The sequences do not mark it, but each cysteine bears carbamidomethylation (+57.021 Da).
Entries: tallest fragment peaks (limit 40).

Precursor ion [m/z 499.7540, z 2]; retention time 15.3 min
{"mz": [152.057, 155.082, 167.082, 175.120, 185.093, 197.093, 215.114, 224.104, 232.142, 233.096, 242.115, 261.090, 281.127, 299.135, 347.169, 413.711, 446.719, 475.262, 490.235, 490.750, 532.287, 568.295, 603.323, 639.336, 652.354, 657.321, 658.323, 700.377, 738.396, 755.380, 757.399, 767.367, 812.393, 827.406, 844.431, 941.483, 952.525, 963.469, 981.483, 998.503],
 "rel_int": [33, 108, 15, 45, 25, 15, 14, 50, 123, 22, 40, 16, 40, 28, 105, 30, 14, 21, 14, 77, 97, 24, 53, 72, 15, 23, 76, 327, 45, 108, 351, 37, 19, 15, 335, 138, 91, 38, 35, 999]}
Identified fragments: 175.120 = y1, 232.142 = y2, 347.169 = y3, 475.262 = y4, 532.287 = y5, 603.323 = y6, 700.377 = y7, 757.399 = y8, 844.431 = y9, 941.483 = y10, 155.082 = b2, 242.115 = b3, 299.135 = b4, 767.367 = b9, 215.114 = y2-NH3, 827.406 = y9-NH3, 413.711 = y9-H2O²⁺, 224.104 = b3-H2O, 281.127 = b4-H2O, 490.750 = parent-H2O²⁺, 998.503 = parent, 167.082 = int(PS-H2O), 185.093 = int(PS)
Candidates, best first:
1. GPSGPAGKDGR: 99%
Modifications: none; Molecular formula: C40H67N15O15; Monoisotopic mass: 997.4941 Da; Mass error: -0.7 ppm; Share of listed intensity explained: 82%; Bond coverage: 10 of 10; Protein's organism: Homo sapiens; Order not fixed by the main ion series: none

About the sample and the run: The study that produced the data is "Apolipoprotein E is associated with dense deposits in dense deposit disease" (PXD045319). The sample is from Homo sapiens. Sample conditions: material: laser-microdissected glomeruli (FFPE kidney biopsy); clinical group: dense deposit disease. Proteins were cut into peptides with trypsin.